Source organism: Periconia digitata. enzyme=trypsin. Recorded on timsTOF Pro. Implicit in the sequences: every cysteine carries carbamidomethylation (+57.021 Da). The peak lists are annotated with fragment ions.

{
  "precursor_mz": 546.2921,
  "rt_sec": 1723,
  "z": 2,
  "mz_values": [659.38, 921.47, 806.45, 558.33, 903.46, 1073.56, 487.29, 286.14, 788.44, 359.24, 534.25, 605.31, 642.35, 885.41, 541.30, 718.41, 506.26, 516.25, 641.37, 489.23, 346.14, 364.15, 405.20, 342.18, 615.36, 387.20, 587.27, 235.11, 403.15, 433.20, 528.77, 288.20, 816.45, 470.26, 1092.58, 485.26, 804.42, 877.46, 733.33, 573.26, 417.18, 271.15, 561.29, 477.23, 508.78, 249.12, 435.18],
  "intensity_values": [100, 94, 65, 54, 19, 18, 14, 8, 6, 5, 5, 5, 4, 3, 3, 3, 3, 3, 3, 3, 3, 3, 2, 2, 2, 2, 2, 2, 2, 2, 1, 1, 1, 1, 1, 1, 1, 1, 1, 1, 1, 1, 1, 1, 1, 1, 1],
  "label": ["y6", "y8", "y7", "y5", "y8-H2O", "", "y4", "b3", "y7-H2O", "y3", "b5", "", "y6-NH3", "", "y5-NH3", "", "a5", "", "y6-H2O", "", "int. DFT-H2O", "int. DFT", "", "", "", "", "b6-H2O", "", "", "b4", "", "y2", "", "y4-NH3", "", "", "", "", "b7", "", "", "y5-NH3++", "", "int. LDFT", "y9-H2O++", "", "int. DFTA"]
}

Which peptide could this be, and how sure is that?
GLDFTAQALR (firm, 99%)

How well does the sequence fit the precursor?
Calculation gives m/z 546.2958, hence an error of -6.8 ppm.